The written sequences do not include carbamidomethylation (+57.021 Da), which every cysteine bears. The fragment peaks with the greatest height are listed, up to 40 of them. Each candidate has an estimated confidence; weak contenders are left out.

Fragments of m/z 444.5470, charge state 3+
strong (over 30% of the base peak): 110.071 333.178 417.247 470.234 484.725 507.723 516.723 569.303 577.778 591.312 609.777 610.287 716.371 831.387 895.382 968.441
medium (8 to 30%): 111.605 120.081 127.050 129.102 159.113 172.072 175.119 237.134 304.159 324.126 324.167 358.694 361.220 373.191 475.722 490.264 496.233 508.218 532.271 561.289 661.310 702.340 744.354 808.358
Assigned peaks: H immonium 110.071, y1 175.119, y2 304.159, int. SVH 324.167, y3 417.247, y8-CH4SO 2+ 484.725, y8-H2O 2+ 507.723, y8-NH3 2+ 508.218, y8 2+ 516.723, y4 532.271, y10-CH4SO 2+ 577.778, y10 2+ 609.777, y5 661.310, y6-CH4SO 744.354, y6 808.358, y7-CH4SO 831.387, y7 895.382, y8-CH4SO 968.441
Rank 1: LSVHSM[+15.9949]EDLER
Match confidence: 99%
Mods: oxidation on M6
Share of listed intensity explained: 53%
Bonds covered: 9 of 10
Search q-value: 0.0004
Protein: Golgi-associated PDZ and coiled-coil motif-containing protein (Gopc, A0A8J8YNI6)
Residues: 151-161
Protein's organism: Rattus norvegicus
Precursor neutral mass: 1330.619 Da

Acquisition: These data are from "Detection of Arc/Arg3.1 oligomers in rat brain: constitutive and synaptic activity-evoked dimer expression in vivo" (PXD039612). Taxon: Rattus norvegicus. The study asks whether Arc/Arg3.1 forms oligomers in mammalian brain, using in situ crosslinking, Arc immunoprecipitation and SDS-PAGE. Gel bands matching Arc monomer, dimer or oligomer sizes were excised and analysed by LC-MS/MS to confirm Arc in them. Dentate gyrus tissue after LTP induction in rats was compared with contralateral control tissue by immunoblotting. Cleavage enzyme: trypsin. Measured on Orbitrap Exploris 480 (HCD).